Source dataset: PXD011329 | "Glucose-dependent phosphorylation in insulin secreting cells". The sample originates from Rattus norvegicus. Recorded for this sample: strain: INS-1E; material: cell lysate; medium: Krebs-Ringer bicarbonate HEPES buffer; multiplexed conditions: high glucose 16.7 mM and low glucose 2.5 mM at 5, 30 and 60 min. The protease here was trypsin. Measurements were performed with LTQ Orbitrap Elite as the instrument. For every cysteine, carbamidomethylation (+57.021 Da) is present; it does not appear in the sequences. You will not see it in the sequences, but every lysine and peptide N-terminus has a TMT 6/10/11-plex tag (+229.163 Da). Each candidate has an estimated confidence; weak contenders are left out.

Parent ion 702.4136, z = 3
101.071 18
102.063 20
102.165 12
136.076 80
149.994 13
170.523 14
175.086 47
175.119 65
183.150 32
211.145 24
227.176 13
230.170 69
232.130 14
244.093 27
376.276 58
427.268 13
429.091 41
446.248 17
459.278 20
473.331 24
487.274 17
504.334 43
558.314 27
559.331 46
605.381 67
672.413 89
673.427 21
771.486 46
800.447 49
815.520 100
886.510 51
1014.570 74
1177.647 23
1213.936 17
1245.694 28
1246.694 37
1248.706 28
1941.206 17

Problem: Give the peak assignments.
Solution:
ion	m/z
y1 +K	376.276
y2 +Q	504.334
y3 +T	605.381
y5 +PL	815.520
b2 +SE	446.248
b3 +L	559.331
b4 +L	672.413
b5 +V	771.486
b6 +D	886.510
b7 +Q	1014.570
b8 +Y	1177.647
int(LP-28)	183.150
int(LP)	211.145
int(LL)	227.176
int(DQ)	244.093
imm. Q	101.071
imm. Y	136.076
intact tag	230.170

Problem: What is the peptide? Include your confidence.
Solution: {"SELLVDQYLPLTQK": "near certain, 99%"}

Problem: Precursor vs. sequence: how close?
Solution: Error in ppm: +0.2 (calculated m/z 702.4135).